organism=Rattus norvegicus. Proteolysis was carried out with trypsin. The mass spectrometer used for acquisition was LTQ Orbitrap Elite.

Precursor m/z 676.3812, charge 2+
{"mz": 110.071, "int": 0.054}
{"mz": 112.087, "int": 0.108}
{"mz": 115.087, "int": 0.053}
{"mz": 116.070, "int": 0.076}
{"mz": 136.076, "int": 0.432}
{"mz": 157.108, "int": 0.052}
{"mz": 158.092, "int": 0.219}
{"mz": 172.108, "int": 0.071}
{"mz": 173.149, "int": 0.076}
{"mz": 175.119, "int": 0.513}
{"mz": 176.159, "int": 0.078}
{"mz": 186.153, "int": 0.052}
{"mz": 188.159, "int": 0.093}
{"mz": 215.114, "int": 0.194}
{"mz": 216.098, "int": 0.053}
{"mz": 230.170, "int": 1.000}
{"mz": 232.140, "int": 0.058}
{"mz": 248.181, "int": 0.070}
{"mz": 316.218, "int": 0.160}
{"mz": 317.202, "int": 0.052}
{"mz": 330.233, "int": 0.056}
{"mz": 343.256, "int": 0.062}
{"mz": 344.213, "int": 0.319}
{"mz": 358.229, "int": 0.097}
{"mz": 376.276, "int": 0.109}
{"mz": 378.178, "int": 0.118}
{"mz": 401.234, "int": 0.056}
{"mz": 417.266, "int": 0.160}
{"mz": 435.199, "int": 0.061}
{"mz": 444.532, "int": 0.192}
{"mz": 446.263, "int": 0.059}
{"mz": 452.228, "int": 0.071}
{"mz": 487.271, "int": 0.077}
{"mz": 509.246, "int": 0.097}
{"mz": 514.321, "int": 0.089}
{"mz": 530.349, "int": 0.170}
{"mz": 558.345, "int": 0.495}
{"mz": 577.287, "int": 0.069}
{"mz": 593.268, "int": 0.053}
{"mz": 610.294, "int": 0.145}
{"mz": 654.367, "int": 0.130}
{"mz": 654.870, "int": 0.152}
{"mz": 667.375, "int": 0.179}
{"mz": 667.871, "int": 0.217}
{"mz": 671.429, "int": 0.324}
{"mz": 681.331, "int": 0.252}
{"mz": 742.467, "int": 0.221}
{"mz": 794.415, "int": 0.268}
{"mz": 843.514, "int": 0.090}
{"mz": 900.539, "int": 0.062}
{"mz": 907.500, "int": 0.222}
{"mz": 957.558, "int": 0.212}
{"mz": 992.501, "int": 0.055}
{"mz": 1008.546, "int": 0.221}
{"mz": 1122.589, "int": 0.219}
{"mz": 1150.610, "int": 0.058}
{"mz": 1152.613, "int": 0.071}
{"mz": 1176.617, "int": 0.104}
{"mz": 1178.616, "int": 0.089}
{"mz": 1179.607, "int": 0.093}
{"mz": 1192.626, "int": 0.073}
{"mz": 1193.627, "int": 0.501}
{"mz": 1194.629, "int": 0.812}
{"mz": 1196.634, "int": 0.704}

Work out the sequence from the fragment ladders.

Given a precursor m/z of 676.3812 and a charge of 2+, the neutral mass equals 1350.748 Da.

y series, read from the C-terminus, beginning at water plus a proton (19.018):
y1 175.119: +156.101 = R
y2 232.140: +57.021 = G
y4 452.228: +220.088 = possibly G + Y (order not shown)
y5 509.246: +57.018 = G
y6 610.294: +101.048 = T
y7 681.331: +71.037 = A
y8 794.415: +113.084 = L/I
y9 907.500: +113.085 = L/I
y10 1008.546: +101.046 = T
Step from the last y ion to MH+: 343.21 = N with the terminal +229.16

The b-ion series, read from the N-terminus, with a start of 1.007 (one proton):
b1 344.213: +343.206 = N with the terminal +229.16
b3 558.345: +214.132 = possibly L/I + T (order not shown)
b4 671.429: +113.084 = L/I
b5 742.467: +71.038 = A
b6 843.514: +101.047 = T
b7 900.539: +57.025 = G
b8 957.558: +57.019 = G
Final b -> MH+ less water: 376.19 = a gap that this step does not resolve

b 957.558 plus y 232.140 differs from the neutral mass plus two protons by 163.06 = Y

Sequence matched: (+229.16)-NTIIATGGYGR (theoretical mass 1350.746 Da). These steps cannot tell L from I.

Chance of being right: 99%
Peak identities:
112.087  imm R-NH3
136.076  imm Y
157.108  y1-H2O
158.092  y1-NH3
175.119  y1
215.114  y2-NH3
216.098  TGG internal
230.170  cleaved tag
232.140  y2
316.218  a1
344.213  b1
378.178  y3-NH3
417.266  a2
435.199  y4-NH3
452.228  y4
509.246  y5
530.349  a3
558.345  b3
593.268  y6-NH3
610.294  y6
667.375  p-H2O++
667.871  p-NH3++
671.429  b4
681.331  y7
742.467  b5
794.415  y8
843.514  b6
900.539  b7
907.500  y9
957.558  b8
1008.546  y10